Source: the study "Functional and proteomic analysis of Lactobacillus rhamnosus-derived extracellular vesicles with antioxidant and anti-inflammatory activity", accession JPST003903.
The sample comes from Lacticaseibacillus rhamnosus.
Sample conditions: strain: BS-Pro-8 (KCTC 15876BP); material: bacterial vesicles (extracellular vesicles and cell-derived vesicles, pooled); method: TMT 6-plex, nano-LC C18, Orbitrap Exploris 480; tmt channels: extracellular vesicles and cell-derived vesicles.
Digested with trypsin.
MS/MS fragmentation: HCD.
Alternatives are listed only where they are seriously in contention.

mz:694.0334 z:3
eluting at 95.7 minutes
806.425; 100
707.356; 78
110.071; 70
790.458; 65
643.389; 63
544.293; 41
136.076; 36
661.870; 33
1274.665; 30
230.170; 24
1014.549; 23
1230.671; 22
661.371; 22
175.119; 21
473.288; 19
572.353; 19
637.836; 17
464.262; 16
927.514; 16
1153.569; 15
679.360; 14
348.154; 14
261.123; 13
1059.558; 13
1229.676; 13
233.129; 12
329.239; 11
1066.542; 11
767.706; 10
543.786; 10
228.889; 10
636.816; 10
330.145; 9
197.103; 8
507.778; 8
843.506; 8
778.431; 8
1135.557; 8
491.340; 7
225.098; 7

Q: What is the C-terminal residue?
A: R, arginine.

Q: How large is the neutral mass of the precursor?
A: Take the m/z, subtract 1.00728, multiply what remains by 3, and you get 2079.078 Da.

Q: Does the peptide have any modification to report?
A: Yes; a TMT 6/10/11-plex tag on the N-terminus.

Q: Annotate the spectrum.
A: 175.119 (y1); 473.288 (y5); 572.353 (y6); 643.389 (y7); 790.458 (y8); 927.514 (y9); 464.262 (y9++); 1014.549 (y10); 507.778 (y10++); 1274.665 (y12); 637.836 (y12++); 544.293 (b3); 707.356 (b4); 806.425 (b5); 1066.542 (b7); 1153.569 (b8); 1135.557 (b8-H2O); 636.816 (b9-H2O++); 679.360 (a4); 778.431 (a5); 197.103 (int(SH-CO)); 225.098 (int(SH)); 233.129 (int(PY-CO)); 261.123 (int(PY)); 330.145 (int(PYS-H2O)); 348.154 (int(PYS)); 110.071 (Imm-H); 136.076 (Imm-Y); 230.170 (whole tag)

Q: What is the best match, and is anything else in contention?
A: [+229.1629]-ENAYVPYSHFAVGAAVR
Confidence: very strong

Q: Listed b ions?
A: b3, b4, b5, b7 and b8.

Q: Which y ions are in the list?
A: y1, y5, y6, y7, y8, y9, y10 and y12.

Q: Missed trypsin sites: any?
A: No.